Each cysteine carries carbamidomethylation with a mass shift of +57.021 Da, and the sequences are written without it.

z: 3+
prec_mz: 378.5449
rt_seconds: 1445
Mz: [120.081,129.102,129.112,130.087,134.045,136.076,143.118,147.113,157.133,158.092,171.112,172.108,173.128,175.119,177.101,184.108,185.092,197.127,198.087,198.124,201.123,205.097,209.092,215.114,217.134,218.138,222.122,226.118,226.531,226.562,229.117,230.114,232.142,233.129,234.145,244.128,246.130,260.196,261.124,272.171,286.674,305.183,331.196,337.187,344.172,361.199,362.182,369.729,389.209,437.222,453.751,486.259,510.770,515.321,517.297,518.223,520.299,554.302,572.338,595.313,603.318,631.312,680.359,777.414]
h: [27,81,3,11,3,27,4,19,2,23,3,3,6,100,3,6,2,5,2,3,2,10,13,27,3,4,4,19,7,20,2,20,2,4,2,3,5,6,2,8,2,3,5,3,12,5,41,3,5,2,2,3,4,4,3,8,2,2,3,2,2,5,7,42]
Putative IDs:
1) IDKPYQELK 99%
Mods: none; Formula: C52H84N12O16; Matched intensity: 31%; Backbone bonds with an ion: 7 of 8; Organism: Fervidobacterium pennivorans; Measured neutral mass: 1132.613 Da
Fragment matches: 129.102 (y1-H2O+), 777.414 (y6+), 136.076 (imm Y), 147.113 (y1+), 130.087 (y1-NH3+), 680.359 (y5+), 260.196 (y2+), 389.209 (y6++), 510.770 (y8++), 517.297 (y4+), 201.123 (a2+), 229.117 (b2+)

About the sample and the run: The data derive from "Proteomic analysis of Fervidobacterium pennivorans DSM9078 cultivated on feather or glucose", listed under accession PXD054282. The biological material was derived from Fervidobacterium pennivorans DSM 9078. Sample details: strain: DSM 9078; genome: CP003260. Protein digestion was performed with trypsin. The mass spectrometer used for acquisition was Orbitrap Exploris 480.